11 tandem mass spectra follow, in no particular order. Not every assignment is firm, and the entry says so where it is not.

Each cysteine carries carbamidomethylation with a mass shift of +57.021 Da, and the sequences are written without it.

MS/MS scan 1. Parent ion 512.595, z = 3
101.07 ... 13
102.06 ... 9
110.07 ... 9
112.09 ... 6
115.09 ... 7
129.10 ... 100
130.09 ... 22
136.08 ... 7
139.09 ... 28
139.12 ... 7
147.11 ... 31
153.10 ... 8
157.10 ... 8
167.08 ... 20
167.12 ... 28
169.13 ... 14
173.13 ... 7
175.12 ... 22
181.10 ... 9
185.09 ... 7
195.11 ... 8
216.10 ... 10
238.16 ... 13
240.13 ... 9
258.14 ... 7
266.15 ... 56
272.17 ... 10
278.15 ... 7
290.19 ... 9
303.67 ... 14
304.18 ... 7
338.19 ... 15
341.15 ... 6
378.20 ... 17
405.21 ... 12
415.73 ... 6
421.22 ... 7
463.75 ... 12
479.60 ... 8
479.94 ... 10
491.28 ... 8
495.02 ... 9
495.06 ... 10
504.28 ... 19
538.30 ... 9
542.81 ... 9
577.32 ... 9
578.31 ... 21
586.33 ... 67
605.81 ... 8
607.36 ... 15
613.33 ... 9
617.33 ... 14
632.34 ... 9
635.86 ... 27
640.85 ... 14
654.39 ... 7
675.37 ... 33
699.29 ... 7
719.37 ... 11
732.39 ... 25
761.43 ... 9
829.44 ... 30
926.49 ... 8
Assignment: not identified

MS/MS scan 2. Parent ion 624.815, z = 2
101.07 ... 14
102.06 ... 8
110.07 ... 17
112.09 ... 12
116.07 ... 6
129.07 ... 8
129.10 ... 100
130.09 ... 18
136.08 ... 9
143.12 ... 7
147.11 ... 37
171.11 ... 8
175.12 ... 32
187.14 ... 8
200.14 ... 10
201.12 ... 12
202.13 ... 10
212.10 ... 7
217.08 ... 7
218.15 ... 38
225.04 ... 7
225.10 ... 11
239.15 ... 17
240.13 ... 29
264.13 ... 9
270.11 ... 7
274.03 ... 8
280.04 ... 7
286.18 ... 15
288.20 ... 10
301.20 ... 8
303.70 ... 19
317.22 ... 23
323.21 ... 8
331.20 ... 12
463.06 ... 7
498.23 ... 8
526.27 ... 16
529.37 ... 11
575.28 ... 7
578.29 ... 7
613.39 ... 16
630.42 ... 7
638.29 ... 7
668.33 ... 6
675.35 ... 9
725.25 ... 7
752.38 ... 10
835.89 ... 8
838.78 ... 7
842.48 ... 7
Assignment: no peptide assigned

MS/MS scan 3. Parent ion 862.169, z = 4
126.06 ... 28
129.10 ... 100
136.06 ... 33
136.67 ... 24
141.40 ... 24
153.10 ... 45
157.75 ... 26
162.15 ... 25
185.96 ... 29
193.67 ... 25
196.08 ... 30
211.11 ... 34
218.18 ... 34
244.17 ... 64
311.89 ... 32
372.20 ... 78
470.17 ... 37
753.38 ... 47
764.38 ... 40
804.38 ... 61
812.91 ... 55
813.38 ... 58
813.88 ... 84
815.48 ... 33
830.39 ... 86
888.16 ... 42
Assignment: none found

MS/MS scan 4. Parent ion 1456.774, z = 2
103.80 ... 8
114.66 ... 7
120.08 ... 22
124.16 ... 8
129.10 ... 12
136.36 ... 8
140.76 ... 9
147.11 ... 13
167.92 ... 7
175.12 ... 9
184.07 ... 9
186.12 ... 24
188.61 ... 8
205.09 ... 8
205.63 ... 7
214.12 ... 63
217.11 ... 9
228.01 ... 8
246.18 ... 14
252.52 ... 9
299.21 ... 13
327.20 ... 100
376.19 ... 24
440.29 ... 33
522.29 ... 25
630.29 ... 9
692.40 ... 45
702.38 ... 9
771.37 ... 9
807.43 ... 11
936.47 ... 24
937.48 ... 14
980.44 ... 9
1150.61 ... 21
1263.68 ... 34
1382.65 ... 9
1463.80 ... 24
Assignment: unidentified

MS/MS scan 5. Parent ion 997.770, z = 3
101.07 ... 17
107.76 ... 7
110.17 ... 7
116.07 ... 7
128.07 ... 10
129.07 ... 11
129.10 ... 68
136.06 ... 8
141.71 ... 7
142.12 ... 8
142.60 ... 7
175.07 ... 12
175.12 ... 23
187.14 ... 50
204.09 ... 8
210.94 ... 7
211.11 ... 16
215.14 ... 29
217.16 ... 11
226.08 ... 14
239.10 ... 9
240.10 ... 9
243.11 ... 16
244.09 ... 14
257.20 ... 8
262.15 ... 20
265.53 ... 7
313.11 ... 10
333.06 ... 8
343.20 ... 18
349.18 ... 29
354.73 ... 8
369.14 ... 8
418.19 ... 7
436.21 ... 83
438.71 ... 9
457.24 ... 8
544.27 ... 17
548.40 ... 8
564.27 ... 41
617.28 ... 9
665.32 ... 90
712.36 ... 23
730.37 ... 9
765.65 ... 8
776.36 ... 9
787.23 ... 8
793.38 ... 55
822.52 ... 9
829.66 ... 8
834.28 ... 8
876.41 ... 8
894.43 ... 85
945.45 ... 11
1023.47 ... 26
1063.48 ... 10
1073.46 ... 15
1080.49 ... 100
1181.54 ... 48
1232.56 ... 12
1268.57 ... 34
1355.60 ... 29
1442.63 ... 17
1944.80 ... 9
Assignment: no peptide assigned

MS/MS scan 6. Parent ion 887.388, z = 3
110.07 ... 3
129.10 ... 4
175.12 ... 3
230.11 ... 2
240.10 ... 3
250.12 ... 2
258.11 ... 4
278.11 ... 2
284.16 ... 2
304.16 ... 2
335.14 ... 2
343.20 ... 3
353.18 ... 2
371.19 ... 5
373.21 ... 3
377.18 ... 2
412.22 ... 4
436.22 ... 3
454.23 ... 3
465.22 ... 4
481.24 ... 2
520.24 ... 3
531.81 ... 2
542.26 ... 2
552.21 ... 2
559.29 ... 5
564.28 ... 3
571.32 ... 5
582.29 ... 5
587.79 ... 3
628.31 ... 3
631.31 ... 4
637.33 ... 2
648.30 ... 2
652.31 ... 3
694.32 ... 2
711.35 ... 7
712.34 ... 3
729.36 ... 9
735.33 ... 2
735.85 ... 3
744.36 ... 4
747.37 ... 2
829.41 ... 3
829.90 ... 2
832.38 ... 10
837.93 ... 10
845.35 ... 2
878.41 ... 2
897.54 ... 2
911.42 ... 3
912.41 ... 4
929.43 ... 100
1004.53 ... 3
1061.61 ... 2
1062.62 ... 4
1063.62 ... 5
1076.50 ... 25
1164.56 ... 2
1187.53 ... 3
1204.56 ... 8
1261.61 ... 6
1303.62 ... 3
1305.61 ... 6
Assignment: none found

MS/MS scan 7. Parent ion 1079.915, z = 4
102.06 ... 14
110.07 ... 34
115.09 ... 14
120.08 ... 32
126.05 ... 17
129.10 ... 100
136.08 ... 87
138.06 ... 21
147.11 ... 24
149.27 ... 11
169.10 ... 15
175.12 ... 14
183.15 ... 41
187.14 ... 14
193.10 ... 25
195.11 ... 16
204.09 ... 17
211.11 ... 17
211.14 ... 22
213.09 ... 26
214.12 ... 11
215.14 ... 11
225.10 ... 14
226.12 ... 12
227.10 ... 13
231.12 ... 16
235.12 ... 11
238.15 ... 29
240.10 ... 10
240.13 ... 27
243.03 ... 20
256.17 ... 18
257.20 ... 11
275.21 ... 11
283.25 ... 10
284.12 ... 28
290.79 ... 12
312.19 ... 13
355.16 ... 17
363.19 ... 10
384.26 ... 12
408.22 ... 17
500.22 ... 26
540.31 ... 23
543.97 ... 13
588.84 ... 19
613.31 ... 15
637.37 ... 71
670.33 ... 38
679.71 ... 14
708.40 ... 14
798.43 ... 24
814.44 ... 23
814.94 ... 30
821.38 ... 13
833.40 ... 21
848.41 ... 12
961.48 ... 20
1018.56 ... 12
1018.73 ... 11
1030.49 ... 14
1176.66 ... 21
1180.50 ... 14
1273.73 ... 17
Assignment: unknown

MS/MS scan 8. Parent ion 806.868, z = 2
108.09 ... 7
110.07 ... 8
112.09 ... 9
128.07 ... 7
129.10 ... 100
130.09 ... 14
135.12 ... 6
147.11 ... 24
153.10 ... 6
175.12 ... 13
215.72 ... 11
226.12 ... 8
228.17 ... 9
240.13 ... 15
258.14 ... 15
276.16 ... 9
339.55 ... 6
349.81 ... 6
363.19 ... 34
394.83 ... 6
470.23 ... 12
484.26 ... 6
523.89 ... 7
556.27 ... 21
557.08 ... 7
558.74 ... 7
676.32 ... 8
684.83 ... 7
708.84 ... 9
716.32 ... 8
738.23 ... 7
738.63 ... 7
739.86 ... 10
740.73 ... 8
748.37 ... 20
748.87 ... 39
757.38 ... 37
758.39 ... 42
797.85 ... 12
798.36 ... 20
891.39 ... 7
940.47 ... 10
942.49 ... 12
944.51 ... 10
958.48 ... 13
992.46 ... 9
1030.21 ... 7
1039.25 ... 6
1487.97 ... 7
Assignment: unidentified

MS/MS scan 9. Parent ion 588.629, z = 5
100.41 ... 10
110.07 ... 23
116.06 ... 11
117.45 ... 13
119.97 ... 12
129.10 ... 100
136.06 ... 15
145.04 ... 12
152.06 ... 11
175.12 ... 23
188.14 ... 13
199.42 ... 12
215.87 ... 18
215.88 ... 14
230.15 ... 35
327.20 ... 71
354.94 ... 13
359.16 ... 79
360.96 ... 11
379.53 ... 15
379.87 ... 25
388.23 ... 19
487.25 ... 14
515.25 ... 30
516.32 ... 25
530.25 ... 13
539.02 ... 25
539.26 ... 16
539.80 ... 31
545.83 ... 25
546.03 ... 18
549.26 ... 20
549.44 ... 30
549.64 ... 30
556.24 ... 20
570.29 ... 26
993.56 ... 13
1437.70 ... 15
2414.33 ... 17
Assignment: none found

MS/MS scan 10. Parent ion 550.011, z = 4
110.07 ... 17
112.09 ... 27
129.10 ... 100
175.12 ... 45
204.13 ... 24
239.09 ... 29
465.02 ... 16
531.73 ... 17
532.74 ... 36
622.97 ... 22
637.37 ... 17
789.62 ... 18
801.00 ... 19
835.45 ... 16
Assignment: unknown

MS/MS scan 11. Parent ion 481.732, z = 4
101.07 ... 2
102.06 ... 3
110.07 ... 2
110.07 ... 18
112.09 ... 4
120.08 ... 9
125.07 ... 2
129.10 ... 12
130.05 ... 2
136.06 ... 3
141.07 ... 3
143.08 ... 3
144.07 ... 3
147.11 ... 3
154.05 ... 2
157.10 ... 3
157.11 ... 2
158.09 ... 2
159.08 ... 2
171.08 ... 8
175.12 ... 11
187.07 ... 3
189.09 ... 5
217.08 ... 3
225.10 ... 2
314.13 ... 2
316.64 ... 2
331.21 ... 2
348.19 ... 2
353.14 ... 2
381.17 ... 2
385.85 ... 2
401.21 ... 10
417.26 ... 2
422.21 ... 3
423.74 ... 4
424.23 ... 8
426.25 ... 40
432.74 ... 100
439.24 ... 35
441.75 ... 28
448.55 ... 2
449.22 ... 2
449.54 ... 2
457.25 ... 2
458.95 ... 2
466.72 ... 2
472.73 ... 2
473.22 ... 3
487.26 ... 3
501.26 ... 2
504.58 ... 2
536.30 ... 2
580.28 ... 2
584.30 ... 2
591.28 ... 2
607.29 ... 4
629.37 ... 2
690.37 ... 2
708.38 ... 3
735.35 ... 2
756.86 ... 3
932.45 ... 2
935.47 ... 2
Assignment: not identified

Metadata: The sample was prepared from Homo sapiens. Data acquired on Q Exactive HF.